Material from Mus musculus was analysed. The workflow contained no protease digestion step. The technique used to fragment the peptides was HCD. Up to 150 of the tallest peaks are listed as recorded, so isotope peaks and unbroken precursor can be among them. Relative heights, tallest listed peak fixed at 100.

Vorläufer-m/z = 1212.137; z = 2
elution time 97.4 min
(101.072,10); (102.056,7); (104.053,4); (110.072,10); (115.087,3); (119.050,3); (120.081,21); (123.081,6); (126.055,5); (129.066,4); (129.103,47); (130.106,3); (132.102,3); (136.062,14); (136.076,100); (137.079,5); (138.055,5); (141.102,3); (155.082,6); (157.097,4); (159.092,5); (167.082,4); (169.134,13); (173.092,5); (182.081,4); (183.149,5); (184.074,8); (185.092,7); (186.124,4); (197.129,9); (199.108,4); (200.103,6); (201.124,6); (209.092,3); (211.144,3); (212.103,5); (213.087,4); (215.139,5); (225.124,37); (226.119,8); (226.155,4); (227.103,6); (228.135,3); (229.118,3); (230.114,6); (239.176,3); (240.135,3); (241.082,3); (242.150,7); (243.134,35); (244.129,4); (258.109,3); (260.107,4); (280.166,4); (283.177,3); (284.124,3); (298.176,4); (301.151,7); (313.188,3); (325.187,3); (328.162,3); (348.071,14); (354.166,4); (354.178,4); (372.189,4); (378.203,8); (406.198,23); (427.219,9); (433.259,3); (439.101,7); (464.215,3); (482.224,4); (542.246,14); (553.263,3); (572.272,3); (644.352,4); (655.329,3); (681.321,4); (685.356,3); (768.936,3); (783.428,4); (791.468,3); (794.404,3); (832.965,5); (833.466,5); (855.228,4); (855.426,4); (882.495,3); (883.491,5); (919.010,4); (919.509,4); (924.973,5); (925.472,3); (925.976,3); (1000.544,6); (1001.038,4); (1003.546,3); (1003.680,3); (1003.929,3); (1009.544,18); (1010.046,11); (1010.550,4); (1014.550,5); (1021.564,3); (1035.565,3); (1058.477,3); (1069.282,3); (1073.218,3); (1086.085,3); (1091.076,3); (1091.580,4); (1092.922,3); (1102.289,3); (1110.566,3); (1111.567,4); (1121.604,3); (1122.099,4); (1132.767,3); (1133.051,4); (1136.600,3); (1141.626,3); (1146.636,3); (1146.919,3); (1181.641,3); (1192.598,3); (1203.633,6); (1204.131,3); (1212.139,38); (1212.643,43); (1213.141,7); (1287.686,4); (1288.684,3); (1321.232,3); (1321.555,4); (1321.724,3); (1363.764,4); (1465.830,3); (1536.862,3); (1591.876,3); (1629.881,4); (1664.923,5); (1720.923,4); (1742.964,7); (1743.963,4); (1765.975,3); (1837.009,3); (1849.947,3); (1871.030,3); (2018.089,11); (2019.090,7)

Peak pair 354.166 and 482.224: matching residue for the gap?
A gap of 128.058 fits glutamine (Q), residue mass 128.059.

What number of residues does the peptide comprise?
21 residues.

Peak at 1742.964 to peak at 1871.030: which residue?
Gap 128.066: glutamine (Q), residue mass 128.059.

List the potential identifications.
{"(ac)-SLYPSLEDLKVDKVIQAQTAY": "90%"}

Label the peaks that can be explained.
imm. Y 136.076
p++ isotope 1212.643
p++ 1212.139
b2-H2O 225.124
b2 243.134
b3 406.198
y18++ 1009.544
int PSLED 542.246
y18++ isotope 1010.046
y18 2018.089
imm. Q 101.072
int PSLE 427.219
a3 378.203
y18 isotope 2019.090
p++ 2nd isotope 1213.141
b15 1742.964
int IQ 242.150
int PS 185.092
int AQT 301.151
a1 102.056
int TA-H2O 155.082
int QT 230.114
int SL 201.124
y18-H2O++ 1000.544
int QA 200.103
p-NH3++ 1203.633
int QT-H2O 212.103
imm. Y isotope 137.079
int TA 173.092
a2 215.139
y19++ isotope 1091.580
y6 681.321
y3 354.166
y18++ 2nd isotope 1010.550
int PS-CO 157.097
b20++ isotope 1122.099
y15 1720.923
int DK 244.129
int PS-H2O 167.082
y4 482.224
y1 182.081
b14 1629.881
int PSL 298.176
y18-H2O++ isotope 1001.038
b15 isotope 1743.963
b11++ 644.352
int PSL-H2O 280.166
int AQTA 372.189
y12 1363.764
b11 1287.686
p-NH3++ isotope 1204.131
y14 1591.876
b18++ 1035.565
b16 1871.030
b5-H2O 572.272
int PSLEDL 655.329
y9 1021.564
y10 1136.600
y4-H2O 464.215
int DL 229.118
b20++ 1121.604
int IQA 313.188
b11 isotope 1288.684
b19++ 1086.085
y5 553.263
y19++ 1091.076
b6-H2O 685.356
int QAQ 328.162
y7 794.404

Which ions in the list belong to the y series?
y1, y3, y4, y5, y6, y7, y9, y10, y12, y14, y15, y18 and y19.

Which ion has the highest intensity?
The peak at m/z 136.076 is the ion imm. Y, which here means the immonium ion of tyrosine.